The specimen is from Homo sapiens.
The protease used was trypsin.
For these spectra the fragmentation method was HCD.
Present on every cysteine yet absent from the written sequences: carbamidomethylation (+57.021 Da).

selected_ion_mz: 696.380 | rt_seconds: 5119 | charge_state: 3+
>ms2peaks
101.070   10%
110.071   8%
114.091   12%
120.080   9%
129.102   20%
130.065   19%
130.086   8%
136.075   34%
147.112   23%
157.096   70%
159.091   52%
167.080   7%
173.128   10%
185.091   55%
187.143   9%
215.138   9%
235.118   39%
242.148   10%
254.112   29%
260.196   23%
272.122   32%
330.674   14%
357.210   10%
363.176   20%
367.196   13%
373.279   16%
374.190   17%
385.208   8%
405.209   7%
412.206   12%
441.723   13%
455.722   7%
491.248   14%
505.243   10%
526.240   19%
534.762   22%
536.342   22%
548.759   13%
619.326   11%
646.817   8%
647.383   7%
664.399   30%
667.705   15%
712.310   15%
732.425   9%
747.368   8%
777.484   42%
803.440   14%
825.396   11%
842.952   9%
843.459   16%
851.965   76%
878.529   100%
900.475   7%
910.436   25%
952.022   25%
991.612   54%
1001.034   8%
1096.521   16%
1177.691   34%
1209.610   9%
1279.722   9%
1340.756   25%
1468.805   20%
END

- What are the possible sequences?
  SPSIPHQYWLTLQYLLK
Confidence: very high
Lower-ranked matches: -

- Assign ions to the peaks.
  {"147.11": "y1", "260.20": "y2", "373.28": "y3", "187.14": "y3^2", "536.34": "y4", "664.40": "y5", "777.48": "y6", "878.53": "y7", "991.61": "y8", "1177.69": "y9", "1340.76": "y10", "1468.81": "y11", "803.44": "y12^2", "851.97": "y13^2", "952.02": "y15^2", "185.09": "b2", "272.12": "b3", "385.21": "b4", "747.37": "b7", "374.19": "b7^2", "910.44": "b8", "455.72": "b8^2", "1096.52": "b9", "548.76": "b9^2", "1209.61": "b10", "129.10": "y1-H2O", "130.09": "y1-NH3", "842.95": "y13-H2O^2", "843.46": "y13-NH3^2", "167.08": "b2-H2O", "254.11": "b3-H2O", "367.20": "b4-H2O", "646.82": "b11-H2O^2", "157.10": "a2", "357.21": "a4", "215.14": "int LT", "235.12": "int PH", "242.15": "int LQ", "363.18": "int PHQ", "405.21": "int LQY", "526.24": "int PHQY", "825.40": "int PHQYWL", "101.07": "imm. Q", "110.07": "imm. H", "136.08": "imm. Y", "159.09": "imm. W"}

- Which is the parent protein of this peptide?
  Phosphatidylinositol 3-kinase regulatory subunit alpha (PIK3R1, P27986), residues 229 to 245.